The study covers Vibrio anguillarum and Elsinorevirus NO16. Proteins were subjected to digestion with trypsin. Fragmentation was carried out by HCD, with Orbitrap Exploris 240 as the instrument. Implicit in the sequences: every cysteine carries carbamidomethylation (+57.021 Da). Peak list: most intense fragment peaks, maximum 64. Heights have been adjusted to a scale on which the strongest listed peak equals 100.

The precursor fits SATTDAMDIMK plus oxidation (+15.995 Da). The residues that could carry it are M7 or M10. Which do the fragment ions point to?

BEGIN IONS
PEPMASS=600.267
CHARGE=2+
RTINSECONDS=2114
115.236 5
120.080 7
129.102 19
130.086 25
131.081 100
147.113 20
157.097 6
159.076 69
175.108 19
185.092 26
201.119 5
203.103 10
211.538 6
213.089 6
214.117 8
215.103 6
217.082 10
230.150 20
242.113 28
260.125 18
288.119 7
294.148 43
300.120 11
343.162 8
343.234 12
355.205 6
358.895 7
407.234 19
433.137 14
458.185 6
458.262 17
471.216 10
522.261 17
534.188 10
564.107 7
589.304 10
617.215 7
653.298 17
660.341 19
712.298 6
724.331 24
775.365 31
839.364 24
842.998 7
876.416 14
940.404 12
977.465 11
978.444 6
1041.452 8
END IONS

With the modification at M10, the peptide reads SATTDAMDIM(+15.99)K. There is a fit between y2 at 294.148, y3 at 407.234 and y4 at 522.261 and M10, and none between y2 at 294.148, y3 at 407.234 and y4 at 522.261 and M7.

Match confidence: 0.99
Identified fragments:
m/z 147.113: y1
m/z 294.148: y2
m/z 407.234: y3
m/z 522.261: y4
m/z 653.298: y5
m/z 724.331: y6
m/z 839.364: y7
m/z 940.404: y8
m/z 1041.452: y9
m/z 159.076: b2
m/z 260.125: b3
m/z 129.102: y1-H2O
m/z 130.086: y1-NH3
m/z 230.150: y2-CH4SO
m/z 343.234: y3-CH4SO
m/z 458.262: y4-CH4SO
m/z 589.304: y5-CH4SO
m/z 660.341: y6-CH4SO
m/z 775.365: y7-CH4SO
m/z 876.416: y8-CH4SO
m/z 977.465: y9-CH4SO
m/z 242.113: b3-H2O
m/z 343.162: b4-H2O
m/z 458.185: b5-H2O
m/z 131.081: a2
m/z 175.108: TT-CO internal
m/z 185.092: TT-H2O internal
m/z 203.103: TT internal
m/z 217.082: TD internal
m/z 288.119: TDA internal
m/z 433.137: DAMD internal